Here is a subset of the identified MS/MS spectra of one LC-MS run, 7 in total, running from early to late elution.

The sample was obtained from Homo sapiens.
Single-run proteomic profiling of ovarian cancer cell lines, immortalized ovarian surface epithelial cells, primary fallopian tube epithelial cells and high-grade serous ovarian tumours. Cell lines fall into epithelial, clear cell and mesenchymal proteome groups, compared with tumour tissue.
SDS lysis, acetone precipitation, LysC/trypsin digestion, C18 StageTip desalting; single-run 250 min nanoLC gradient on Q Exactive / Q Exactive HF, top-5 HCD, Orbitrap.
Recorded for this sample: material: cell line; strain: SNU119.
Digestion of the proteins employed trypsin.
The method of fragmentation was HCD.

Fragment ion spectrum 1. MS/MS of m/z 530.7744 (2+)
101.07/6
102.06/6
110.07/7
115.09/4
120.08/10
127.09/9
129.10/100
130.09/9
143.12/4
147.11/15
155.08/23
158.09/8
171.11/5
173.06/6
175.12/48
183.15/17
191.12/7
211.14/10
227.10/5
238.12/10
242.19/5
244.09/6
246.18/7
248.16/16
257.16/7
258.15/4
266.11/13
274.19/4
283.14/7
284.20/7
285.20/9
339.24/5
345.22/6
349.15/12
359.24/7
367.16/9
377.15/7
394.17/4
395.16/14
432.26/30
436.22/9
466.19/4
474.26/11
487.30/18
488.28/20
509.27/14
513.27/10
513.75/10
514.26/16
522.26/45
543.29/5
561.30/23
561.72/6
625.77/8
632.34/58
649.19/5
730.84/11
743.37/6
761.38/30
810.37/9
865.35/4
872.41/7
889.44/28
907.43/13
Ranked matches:
#1 [+43.0058]-KQEAESAVR - firm, 99%
Formula: C42H73N15O17
Protein: DnaJ homolog subfamily C member 11 (DNAJC11, Q9NVH1)
Neutral mass: 1059.534 Da
What each peak is: 101.07 imm. Q, 102.06 imm. E, 158.09 y1-NH3, 175.12 y1, 257.16 y2-NH3, 258.15 int(SAV), 274.19 y2, 283.14 b2-NH3, 345.22 y3, 432.26 y4, 436.22 y8-H2O^2, 522.26 precursor-NH3^2, 543.29 y5-H2O, 561.30 y5, 632.34 y6, 743.37 y7-H2O, 761.38 y7, 872.41 y8-NH3, 889.44 y8

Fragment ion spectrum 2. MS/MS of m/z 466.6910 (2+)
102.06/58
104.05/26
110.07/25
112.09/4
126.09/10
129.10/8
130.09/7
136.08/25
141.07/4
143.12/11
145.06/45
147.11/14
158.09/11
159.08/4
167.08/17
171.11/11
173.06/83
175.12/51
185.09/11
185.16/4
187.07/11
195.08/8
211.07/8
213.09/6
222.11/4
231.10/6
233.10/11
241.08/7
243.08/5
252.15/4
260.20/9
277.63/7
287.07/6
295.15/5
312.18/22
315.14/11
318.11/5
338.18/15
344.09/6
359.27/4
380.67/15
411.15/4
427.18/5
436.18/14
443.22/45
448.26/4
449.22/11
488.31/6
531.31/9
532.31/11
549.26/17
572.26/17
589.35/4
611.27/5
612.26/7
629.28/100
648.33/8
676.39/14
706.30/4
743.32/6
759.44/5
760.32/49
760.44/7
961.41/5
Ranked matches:
#1 [+43.0058]-EMGEMHR - firm, 99%
Formula: C35H57N13O13S2
Protein: Epithelial cell adhesion molecule (EPCAM, P16422)
Neutral mass: 931.367 Da
What each peak is: 102.06 imm. E, 104.05 imm. M, 110.07 imm. H, 112.09 imm. R-NH3, 145.06 a1, 158.09 y1-NH3, 159.08 int(GE-CO), 173.06 b1, 175.12 y1, 187.07 int(GE), 277.63 y4-H2O^2, 295.15 y2-NH3, 312.18 y2, 315.14 y5^2, 318.11 int(MGE), 380.67 y6^2, 443.22 y3, 572.26 y4, 611.27 y5-H2O, 612.26 y5-NH3, 629.28 y5, 760.32 y6

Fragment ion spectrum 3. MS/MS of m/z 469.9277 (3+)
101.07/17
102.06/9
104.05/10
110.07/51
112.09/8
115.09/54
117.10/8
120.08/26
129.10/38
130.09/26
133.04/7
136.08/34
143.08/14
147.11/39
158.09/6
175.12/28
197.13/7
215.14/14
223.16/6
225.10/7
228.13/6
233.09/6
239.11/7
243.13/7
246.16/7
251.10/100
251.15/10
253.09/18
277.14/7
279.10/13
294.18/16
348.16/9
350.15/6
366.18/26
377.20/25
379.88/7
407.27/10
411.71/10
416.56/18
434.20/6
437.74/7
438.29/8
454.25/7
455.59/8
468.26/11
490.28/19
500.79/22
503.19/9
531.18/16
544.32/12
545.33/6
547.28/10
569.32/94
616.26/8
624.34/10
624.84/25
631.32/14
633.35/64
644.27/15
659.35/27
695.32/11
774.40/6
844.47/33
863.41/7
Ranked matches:
#1 [+43.0058]-VQHRPSGLIMAR - firm, 99%
Formula: C59H102N22O16S
Protein: Dual specificity mitogen-activated protein kinase kinase 2 (MAP2K2, P36507)
Neutral mass: 1406.761 Da
What each peak is: 101.07 imm. Q, 104.05 imm. M, 110.07 imm. H, 112.09 imm. R-NH3, 115.09 a1, 143.08 b1, 158.09 y1-NH3, 175.12 y1, 246.16 y2, 377.20 y3, 379.88 y10^3, 490.28 y4, 500.79 y9^2, 569.32 y10^2, 624.34 y11-H2O^2, 624.84 y11-NH3^2, 633.35 y11^2, 844.47 y8

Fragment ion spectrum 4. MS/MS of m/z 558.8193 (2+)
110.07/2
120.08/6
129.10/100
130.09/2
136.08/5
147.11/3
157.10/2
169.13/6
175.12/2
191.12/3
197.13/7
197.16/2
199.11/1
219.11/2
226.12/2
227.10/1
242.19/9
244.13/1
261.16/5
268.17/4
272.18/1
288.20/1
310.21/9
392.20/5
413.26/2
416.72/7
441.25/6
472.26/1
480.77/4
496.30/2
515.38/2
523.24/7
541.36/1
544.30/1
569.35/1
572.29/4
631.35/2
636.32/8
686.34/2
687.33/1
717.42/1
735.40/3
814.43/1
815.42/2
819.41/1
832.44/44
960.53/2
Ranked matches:
#1 [+43.0058]-IKPVLMMNK - firm, 99%
Formula: C49H89N13O12S2
Protein: Elongation factor 2 (EEF2, P13639)
Neutral mass: 1115.624 Da
What each peak is: 129.10 a1, 130.09 y1-NH3, 147.11 y1, 157.10 b1, 169.13 int(PV-CO), 197.13 int(PV), 244.13 y2-NH3, 261.16 y2, 268.17 b2-NH3, 310.21 int(PVL), 392.20 y3, 416.72 y7^2, 441.25 int(PVLM), 472.26 y8-NH3^2, 480.77 y8^2, 523.24 y4, 572.29 int(PVLMM), 636.32 y5, 686.34 int(PVLMMN), 735.40 y6, 815.42 y7-NH3, 832.44 y7, 960.53 y8

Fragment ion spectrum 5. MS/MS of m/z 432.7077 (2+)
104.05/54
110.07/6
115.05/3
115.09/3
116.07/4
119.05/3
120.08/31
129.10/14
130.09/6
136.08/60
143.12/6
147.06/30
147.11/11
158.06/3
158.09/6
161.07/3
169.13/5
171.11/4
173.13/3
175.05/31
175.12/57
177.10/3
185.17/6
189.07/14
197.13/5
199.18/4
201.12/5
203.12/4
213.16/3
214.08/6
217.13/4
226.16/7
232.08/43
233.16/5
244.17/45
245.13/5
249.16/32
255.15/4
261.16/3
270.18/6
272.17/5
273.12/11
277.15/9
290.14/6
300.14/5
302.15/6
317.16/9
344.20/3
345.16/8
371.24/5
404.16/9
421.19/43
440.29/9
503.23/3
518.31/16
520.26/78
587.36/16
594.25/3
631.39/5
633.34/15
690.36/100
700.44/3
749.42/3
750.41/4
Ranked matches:
#1 [+43.0058]-MGLVMDR - firm, 99%
Formula: C34H61N11O11S2
Protein: Heterogeneous nuclear ribonucleoprotein M (HNRNPM, P52272)
Neutral mass: 863.401 Da
What each peak is: 104.05 imm. M, 143.12 int(GL-CO), 147.06 a1, 158.09 y1-NH3, 171.11 int(GL), 175.05 b1, 175.12 y1, 185.17 int(LV-CO), 213.16 int(LV), 232.08 b2, 270.18 int(GLV), 273.12 y2-NH3, 290.14 y2, 317.16 a3, 345.16 b3, 404.16 y3-NH3, 421.19 y3, 503.23 y4-NH3, 520.26 y4, 633.34 y5, 690.36 y6

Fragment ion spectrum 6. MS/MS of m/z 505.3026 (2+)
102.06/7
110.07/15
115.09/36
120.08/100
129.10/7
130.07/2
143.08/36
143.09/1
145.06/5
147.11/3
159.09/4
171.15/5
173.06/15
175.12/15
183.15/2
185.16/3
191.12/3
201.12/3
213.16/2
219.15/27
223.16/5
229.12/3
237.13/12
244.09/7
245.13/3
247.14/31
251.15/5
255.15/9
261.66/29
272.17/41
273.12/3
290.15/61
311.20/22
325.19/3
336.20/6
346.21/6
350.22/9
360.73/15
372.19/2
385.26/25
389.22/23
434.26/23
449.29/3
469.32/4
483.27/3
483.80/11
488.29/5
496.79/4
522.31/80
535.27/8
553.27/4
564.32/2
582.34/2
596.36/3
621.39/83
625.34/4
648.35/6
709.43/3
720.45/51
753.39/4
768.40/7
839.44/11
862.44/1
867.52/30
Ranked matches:
#1 [+43.0058]-VFVVHIPR - firm, 99%
Formula: C48H76N14O10
Protein: Tumor suppressor ARF (CDKN2A, Q8N726)
Neutral mass: 1008.591 Da
What each peak is: 110.07 imm. H, 115.09 a1, 120.08 imm. F, 143.08 b1, 175.12 y1, 219.15 int(FV-CO), 223.16 int(HI-CO), 237.13 int(VH), 247.14 int(FV), 251.15 int(HI), 255.15 y2-NH3, 261.66 y4^2, 272.17 y2, 290.15 b2, 311.20 y5^2, 336.20 int(VVH), 346.21 int(FVV), 350.22 int(VHI), 360.73 y6^2, 385.26 y3, 389.22 b3, 434.26 y7^2, 449.29 int(VVHI), 483.27 int(FVVH), 488.29 b4, 496.79 precursor-NH3^2, 522.31 y4, 621.39 y5, 625.34 b5, 720.45 y6, 867.52 y7

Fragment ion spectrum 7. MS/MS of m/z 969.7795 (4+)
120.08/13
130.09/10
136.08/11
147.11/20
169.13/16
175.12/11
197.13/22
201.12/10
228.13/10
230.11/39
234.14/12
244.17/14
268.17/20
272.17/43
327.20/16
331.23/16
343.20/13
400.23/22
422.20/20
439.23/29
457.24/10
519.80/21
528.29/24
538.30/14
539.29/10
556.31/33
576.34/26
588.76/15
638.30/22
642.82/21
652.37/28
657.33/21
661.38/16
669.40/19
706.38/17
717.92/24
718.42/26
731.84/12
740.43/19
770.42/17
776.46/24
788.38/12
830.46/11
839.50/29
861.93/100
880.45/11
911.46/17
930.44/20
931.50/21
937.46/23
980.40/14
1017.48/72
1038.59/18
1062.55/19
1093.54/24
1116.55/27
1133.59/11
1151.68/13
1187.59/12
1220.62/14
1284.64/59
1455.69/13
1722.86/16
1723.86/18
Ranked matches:
#1 TQINVLAVQAITSLVLSAMTVPVAGNPAVSC[+57.0215]LEQQPR - firm, 99%
Formula: C168H287N47O53S2
Protein: Huntingtin (HTT, P42858)
Neutral mass: 3875.089 Da
What each peak is: 169.13 int(VP-CO), 175.12 y1, 197.13 int(VP), 201.12 int(SL), 228.13 int(IN), 230.11 b2, 268.17 int(PVA), 272.17 y2, 327.20 int(INV), 343.20 b3, 400.23 y3, 439.23 b4-H2O, 457.24 b4, 528.29 y4, 538.30 b5-H2O, 539.29 b5-NH3, 556.31 b5, 642.82 y11^2, 652.37 b6-NH3, 657.33 y5, 669.40 b6, 740.43 b7, 770.42 y6, 839.50 b8, 861.93 y16^2, 1017.48 y8, 1038.59 b10, 1116.55 y9, 1151.68 b11, 1187.59 y10, 1284.64 y11, 1455.69 y13, 1722.86 y16, 1723.86 y16 iso1